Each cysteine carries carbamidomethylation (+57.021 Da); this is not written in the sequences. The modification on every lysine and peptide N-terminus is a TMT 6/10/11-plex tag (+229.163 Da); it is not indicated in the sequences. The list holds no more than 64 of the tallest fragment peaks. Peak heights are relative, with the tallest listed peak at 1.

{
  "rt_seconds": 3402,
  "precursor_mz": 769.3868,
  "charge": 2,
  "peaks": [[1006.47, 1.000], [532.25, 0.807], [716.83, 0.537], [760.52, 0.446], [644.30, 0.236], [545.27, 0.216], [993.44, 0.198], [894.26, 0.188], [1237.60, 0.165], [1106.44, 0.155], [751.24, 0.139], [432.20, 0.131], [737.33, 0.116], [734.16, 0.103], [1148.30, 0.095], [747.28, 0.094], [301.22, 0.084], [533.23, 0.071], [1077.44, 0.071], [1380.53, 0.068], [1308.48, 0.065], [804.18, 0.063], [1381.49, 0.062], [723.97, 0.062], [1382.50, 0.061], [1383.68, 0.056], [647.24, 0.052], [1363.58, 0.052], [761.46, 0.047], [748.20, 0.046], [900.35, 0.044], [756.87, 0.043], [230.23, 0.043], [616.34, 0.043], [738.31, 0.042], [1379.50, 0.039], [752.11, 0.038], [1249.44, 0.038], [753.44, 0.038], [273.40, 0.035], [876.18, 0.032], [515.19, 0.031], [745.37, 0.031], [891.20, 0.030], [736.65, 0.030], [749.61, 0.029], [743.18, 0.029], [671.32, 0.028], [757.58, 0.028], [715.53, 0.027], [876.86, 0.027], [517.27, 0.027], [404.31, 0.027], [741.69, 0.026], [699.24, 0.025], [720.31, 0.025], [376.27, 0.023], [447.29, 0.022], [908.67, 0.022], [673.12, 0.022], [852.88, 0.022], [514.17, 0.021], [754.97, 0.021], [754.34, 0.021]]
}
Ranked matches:
1. AMLVCSDAATNR (very strong)
Calculated mass: 1536.7591 Da; Backbone bonds with an ion: 11 of 11; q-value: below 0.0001; Species: Mus musculus; Measured neutral mass: 1536.759 Da
Peak assignments: 301.22 = b1 | 404.31 = a2 | 432.20 = b2 | 514.17 = y5-H2O | 515.19 = y5-NH3 | 517.27 = a3 | 532.25 = y5 | 533.23 = y5 iso1 | 545.27 = b3 | 616.34 = a4 | 644.30 = b4 | 647.24 = y6 | 734.16 = y7 | 760.52 = precursor-H2O^2 | 894.26 = y8 | 993.44 = y9 | 1006.47 = b7 | 1077.44 = b8 | 1106.44 = y10 | 1148.30 = b9 | 1237.60 = y11 | 1249.44 = b10 | 1363.58 = b11

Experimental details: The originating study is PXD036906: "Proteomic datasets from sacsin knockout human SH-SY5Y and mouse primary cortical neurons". The sample material stems from Mus musculus. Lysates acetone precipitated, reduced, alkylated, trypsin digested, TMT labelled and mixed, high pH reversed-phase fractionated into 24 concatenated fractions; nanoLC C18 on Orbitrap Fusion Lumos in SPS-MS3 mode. The digesting enzyme was trypsin. The peptide ions were fragmented by CID. MS2 resolution: low (0.5 m/z tolerance).